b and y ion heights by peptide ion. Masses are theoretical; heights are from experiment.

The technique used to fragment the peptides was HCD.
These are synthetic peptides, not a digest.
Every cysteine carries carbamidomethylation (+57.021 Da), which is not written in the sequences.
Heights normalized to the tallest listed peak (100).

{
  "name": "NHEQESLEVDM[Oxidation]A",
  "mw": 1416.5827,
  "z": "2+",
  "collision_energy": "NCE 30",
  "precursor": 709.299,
  "productMz": [1181.507,1066.480,967.412,838.369,725.285,638.253,509.210,484.209,451.186,419.688,381.152,363.146,352.117,252.109,237.090],
  "y": [31,38,100,34,36,41,20,20,18,8,23,9,67,42,61],
  "ann": ["b10","b9","b8","b7","b6","b5","b4","b8++","y4","b7++","b3","b6++","y3","b2","y2"]
}

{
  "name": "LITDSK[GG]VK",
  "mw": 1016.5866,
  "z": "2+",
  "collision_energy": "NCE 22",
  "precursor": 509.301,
  "productMz": [904.510,871.488,791.426,690.378,575.351,488.319,452.759,443.250,396.217,328.223,246.181,227.175,147.113],
  "y": [4,2,100,8,5,1,4,1,6,3,1,34,2],
  "ann": ["y7","b7","y6","y5","y4","y3","y7++","b4","y6++","b3","y2","b2","y1"]
}

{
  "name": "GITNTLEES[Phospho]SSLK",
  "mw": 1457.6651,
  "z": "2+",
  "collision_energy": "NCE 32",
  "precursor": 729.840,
  "productMz": [1288.567,1187.519,1073.476,972.429,859.344,601.259,272.160,260.197,171.113,147.113],
  "y": [25,50,48,86,35,30,42,56,90,100],
  "ann": ["y11","y10","y9","y8","y7","y5","b3","y2","b2","y1"]
}